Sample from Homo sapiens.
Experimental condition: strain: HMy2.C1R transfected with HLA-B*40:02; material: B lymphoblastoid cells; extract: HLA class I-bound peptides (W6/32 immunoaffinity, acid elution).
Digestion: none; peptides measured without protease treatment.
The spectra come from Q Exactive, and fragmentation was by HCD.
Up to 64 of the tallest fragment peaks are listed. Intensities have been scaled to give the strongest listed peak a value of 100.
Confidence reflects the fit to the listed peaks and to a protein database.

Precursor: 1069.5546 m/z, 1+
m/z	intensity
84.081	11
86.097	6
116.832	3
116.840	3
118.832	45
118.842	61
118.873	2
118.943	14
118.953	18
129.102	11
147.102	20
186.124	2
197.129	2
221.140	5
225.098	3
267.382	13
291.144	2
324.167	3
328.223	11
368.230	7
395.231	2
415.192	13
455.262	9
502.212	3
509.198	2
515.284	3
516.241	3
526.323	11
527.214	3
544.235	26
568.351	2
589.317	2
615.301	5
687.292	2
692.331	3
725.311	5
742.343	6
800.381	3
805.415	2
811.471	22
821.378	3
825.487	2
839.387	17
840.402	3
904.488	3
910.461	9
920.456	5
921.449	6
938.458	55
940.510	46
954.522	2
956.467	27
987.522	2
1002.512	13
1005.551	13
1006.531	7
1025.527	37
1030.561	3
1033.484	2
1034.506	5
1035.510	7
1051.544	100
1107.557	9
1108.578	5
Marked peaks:
y3 +HVL	368.23
y4 +S	455.26
y5 +I	568.35
y7 +KE	825.49
y8 +E	954.52
b4	502.21
b5 +I	615.30
b7 +SH	839.39
b8 +V	938.46
b7-H2O	821.38
b8-H2O	920.46
b8-NH3	921.45
a8	910.46
precursor-H2O	1051.54
int SHV	324.17
imm K-NH3	84.08
imm L/I	86.10
Best hit: DEKEISHVL
Match probability: 98%
Also possible: none found
Mods: none; Monoisotopic mass: 1068.5451 Da; Mass error: +2.0 ppm; Intensity explained: 33%; Bonds covered: 7 of 8; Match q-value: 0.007; Protein match: U3 small nucleolar RNA-associated protein 15 homolog (UTP15, Q8TED0); Location: 414-422; Taxon: Homo sapiens
Apparently also in the isolation window: EEREPTPVL (1+), giving y3 328.22, b3 415.19, y5 526.32, b4 544.24, b6 742.34, y7 811.47, y8 940.51